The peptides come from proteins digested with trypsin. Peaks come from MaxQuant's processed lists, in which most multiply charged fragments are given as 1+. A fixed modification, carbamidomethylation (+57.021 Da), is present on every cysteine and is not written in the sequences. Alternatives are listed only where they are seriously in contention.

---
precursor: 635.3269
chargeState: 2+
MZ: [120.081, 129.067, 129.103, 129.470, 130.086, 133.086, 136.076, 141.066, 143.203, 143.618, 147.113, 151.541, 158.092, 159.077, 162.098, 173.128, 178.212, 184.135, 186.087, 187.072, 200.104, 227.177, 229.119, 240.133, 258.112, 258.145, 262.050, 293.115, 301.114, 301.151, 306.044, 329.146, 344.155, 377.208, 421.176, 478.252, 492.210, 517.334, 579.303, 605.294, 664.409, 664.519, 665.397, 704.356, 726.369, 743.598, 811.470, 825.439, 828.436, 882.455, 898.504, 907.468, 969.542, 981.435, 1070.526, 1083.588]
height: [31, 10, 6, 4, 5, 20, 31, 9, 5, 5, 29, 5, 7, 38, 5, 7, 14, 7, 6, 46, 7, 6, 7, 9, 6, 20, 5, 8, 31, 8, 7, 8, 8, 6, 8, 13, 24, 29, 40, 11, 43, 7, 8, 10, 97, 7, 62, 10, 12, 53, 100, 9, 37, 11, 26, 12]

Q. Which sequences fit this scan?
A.
1. GENASFFGSLLK (prob. 99%)

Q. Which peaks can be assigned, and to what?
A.
ion	m/z
y1	147.113
y5	517.334
y6	664.409
y7	811.470
y8	898.504
y9	969.542
y10	1083.588
b2	187.072
b3	301.114
y1-18	129.103
y1-17	130.086
a2	159.077
internal-NA-28	158.092
internal-NA	186.087
internal-LL	227.177
internal-GSL-18	240.133
internal-GSL	258.145
imm. F	120.081

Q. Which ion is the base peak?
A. It is y8 at m/z 898.504: the last 8 residues (SFFGSLLK), charge 1+.

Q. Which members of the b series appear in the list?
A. b2 and b3.

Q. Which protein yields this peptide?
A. Uncharacterized protein LOC113499007 (LOC113499007, A0A7E5W3B1, Trichoplusia ni), residues 152 to 163.